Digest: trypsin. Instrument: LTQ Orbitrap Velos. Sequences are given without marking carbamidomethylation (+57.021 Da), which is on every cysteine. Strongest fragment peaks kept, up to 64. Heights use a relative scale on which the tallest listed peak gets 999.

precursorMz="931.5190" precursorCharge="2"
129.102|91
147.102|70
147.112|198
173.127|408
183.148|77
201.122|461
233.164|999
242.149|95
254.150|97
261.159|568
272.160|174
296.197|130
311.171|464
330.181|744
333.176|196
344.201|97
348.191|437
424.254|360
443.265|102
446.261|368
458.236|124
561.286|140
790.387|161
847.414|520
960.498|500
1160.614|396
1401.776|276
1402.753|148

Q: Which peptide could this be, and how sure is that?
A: FISIAGLTVLGTQDLGEK, 0.99

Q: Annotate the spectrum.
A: 147.112: y1 | 333.176: y3 | 446.261: y4 | 561.286: y5 | 790.387: y7 | 847.414: y8 | 960.498: y9 | 1160.614: y11 | 261.159: b2 | 348.191: b3 | 129.102: y1-H2O | 330.181: b3-H2O | 443.265: b4-H2O | 233.164: a2 | 173.127: internal-IS-CO | 201.122: internal-IS | 242.149: internal-IAG | 254.150: internal-SIA-H2O | 272.160: internal-SIA

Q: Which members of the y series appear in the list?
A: y1, y3, y4, y5, y7, y8, y9 and y11.